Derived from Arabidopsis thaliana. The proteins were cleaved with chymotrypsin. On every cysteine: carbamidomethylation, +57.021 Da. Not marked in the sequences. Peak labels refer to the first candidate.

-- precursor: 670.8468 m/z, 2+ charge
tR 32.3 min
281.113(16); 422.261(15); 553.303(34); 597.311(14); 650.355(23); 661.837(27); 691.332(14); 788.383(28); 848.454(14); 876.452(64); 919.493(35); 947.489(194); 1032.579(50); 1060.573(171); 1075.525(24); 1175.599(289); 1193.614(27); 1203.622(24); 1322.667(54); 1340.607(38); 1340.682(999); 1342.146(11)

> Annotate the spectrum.
281.113  y2 +DF
691.332  y6
788.383  y7 +P
1075.525  y9 +RM
1203.622  y10 +K
422.261  b3 +HKR
553.303  b4 +M
650.355  b5 +P
876.452  b7 +PE
947.489  b8 +A
1060.573  b9 +I
1175.599  b10 +D
848.454  a7
919.493  a8
1032.579  a9
661.837  precursor-H2O++
1340.682  precursor

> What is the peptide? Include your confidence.
HKRMPPEAIDF (prob. 0.99)

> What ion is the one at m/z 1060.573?
m/z 1060.573 is b9: the first 9 residues (HKRMPPEAI), charge 1+.